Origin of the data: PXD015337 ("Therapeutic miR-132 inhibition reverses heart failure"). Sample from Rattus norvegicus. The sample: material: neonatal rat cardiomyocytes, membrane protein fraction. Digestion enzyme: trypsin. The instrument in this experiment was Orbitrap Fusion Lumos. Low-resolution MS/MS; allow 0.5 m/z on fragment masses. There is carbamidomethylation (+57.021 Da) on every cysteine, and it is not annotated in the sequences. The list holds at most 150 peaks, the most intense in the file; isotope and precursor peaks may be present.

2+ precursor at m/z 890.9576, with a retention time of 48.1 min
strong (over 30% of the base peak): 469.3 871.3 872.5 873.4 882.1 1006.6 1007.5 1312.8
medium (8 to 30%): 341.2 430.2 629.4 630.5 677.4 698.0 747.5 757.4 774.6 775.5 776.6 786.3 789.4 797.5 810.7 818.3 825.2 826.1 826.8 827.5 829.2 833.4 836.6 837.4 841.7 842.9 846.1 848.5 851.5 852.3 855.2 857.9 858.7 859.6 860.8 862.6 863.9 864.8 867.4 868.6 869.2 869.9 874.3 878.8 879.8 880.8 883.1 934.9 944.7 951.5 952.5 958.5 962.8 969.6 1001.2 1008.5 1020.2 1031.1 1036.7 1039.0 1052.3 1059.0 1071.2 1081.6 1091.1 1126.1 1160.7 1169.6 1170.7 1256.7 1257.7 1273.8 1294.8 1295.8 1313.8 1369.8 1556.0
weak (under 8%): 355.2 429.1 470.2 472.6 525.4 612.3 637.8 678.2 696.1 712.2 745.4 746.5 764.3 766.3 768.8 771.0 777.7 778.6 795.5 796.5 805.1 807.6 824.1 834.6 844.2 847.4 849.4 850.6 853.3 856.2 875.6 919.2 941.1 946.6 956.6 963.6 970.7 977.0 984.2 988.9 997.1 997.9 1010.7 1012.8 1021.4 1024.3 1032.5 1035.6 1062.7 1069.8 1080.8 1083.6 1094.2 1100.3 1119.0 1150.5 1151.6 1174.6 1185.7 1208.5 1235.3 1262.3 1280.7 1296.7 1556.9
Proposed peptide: KPWLSYPYYNPPQK (confidence 0.99)
Mods: none; Theoretical neutral mass: 1779.8984 Da; Error: +1.2 ppm; Bond coverage: 7 of 13; Protein's organism: Rattus norvegicus; Measured neutral mass: 1779.901 Da; Order taken from the database: K1-W3, Y9-N10, P11-K14
Marked peaks:
469.3: y4
1006.6: y8
1169.6: y9
1256.7: y10
1369.8: y11
525.4: b4
775.5: b6
872.5: b7
1035.6: b8
1312.8: b10
355.2: y3-NH3
757.4: b6-H2O
1294.8: b10-H2O
747.5: a6
882.1: parent-H2O++
470.2: y4 isotope
776.6: b6 isotope
1007.5: y8 isotope
1170.7: y9 isotope
1257.7: y10 isotope
1313.8: b10 isotope